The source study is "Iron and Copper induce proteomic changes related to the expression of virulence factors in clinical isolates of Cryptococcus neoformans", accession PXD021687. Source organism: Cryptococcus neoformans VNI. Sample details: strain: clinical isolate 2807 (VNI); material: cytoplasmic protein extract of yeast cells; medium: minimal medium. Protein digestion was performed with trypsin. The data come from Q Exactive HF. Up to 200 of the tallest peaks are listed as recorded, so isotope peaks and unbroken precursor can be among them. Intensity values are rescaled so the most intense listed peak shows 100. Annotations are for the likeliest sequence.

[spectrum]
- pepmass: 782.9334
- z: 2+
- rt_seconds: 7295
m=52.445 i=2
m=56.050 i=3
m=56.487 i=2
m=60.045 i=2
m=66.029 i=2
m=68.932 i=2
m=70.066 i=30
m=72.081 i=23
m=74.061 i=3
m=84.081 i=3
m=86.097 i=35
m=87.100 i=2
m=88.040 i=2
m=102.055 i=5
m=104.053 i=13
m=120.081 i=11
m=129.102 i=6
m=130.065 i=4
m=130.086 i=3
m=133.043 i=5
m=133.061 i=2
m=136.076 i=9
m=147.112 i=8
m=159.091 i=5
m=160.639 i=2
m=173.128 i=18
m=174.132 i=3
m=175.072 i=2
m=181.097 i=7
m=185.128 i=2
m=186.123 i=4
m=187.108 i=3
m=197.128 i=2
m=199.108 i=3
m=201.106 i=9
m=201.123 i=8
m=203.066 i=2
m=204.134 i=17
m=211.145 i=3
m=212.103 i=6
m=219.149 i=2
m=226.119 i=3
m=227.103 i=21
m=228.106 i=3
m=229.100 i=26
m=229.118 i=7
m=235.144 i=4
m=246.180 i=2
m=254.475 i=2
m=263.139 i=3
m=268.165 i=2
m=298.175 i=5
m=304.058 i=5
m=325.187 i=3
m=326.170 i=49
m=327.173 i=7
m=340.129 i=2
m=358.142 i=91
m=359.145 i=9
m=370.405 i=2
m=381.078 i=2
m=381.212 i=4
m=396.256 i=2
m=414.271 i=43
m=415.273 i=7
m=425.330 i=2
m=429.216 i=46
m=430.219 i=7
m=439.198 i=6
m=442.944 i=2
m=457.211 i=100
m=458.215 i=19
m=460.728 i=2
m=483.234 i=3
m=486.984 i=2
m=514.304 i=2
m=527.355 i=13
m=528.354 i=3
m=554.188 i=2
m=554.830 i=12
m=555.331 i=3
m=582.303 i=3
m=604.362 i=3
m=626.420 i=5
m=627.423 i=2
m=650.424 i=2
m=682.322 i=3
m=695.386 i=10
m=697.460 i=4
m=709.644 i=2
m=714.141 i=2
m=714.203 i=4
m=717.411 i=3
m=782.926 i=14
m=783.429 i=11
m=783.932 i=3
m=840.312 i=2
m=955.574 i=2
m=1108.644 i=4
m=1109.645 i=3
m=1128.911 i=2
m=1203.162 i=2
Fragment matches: 70.066 [Imm-P]; 72.081 [Imm-V]; 84.081 [Imm-K-NH3]; 86.097 [Imm-L/I]; 87.100 [Imm-L/I isotope]; 102.055 [Imm-E]; 104.053 [Imm-M]; 129.102 [y1-H2O]; 130.086 [y1-NH3]; 147.112 [y1]; 159.091 [Imm-W]; 186.123 [y2-H2O]; 187.108 [y2-NH3]; 197.128 [int(VP)]; 199.108 [int(PE-CO)]; 201.106 [a2]; 201.123 [int(EV-CO)]; 204.134 [y2]; 211.145 [int(LP)]; 226.119 [int(PGA)]; 227.103 [int(PE)]; 228.106 [int(PE) isotope]; 229.100 [b2]; 229.118 [int(EV)]; 268.165 [int(PIG)]; 325.187 [int(VPGA)]; 326.170 [int(PEV)]; 327.173 [int(PEV) isotope]; 340.129 [b3-H2O]; 358.142 [b3]; 359.145 [b3 isotope]; 414.271 [y4]; 415.273 [y4 isotope]; 429.216 [a4]; 430.219 [a4 isotope]; 439.198 [b4-H2O]; 457.211 [b4]; 458.215 [b4 isotope]; 483.234 [int(PGAWA)]; 527.355 [y5]; 528.354 [y5 isotope]; 554.830 [y11++]; 555.331 [y11++ isotope]; 582.303 [int(PGAWAV)]; 604.362 [y12++]; 626.420 [y6]; 627.423 [y6 isotope]; 682.322 [b7]; 697.460 [y7]; 717.411 [y14++]; 782.926 [parent++]; 783.429 [parent++ isotope]; 783.932 [parent++ 2nd isotope]; 1108.644 [y11]; 1109.645 [y11 isotope]
First choice: MPEVPGAWAVLPIGK
Estimated confidence: 0.99
Modifications: none; Calculated monoisotopic mass: 1563.8483 Da; Explained intensity: 81%; Backbone bonds with an ion: 11 of 14; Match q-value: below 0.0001; Protein match: Peptidase S9 prolyl oligopeptidase catalytic domain-containing protein (CNAG_07337, J9VE99); Location: 421-435